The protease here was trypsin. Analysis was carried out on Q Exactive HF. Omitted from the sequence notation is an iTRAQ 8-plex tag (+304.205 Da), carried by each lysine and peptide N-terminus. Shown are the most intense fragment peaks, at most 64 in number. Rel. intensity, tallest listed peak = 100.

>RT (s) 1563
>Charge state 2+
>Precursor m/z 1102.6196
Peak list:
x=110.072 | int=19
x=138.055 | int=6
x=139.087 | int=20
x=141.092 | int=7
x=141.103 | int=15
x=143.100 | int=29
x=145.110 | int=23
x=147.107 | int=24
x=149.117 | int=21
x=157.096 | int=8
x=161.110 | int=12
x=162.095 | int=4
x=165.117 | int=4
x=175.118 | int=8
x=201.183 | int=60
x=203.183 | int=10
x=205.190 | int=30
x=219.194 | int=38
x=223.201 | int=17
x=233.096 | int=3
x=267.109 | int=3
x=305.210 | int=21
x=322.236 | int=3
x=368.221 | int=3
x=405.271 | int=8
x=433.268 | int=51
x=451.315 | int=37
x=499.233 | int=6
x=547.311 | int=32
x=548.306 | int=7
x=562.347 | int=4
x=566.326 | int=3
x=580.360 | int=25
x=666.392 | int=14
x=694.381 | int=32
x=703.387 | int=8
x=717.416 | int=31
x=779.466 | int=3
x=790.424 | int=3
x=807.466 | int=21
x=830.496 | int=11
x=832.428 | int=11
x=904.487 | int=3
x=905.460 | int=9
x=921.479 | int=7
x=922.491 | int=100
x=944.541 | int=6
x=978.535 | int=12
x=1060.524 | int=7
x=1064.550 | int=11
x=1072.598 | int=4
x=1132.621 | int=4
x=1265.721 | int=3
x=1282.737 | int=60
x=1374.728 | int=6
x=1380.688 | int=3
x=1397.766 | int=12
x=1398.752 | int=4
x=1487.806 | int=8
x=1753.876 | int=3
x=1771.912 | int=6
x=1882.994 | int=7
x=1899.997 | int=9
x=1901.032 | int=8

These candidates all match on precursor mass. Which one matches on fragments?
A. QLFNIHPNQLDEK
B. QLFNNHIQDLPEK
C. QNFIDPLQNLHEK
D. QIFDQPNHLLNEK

Choice C (QNFIDPLQNLHEK). The matched b and y ions number 5 for A, 5 for B, 16 for C and 4 for D.

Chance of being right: 0.99
Identified fragments:
- 451.315: y1
- 580.360: y2
- 717.416: y3
- 830.496: y4
- 944.541: y5
- 1072.598: y6
- 1282.737: y8
- 1397.766: y9
- 433.268: b1
- 547.311: b2
- 694.381: b3
- 807.466: b4
- 922.491: b5
- 1132.621: b7
- 1374.728: b9
- 1487.806: b10
- 562.347: y2-H2O
- 1265.721: y8-NH3
- 904.487: b5-H2O
- 905.460: b5-NH3
- 405.271: a1
- 666.392: a3
- 779.466: a4
- 267.109: int HE
- 566.326: int PLQNL
- 703.387: int PLQNLH
- 110.072: imm H
- 305.210: tag ion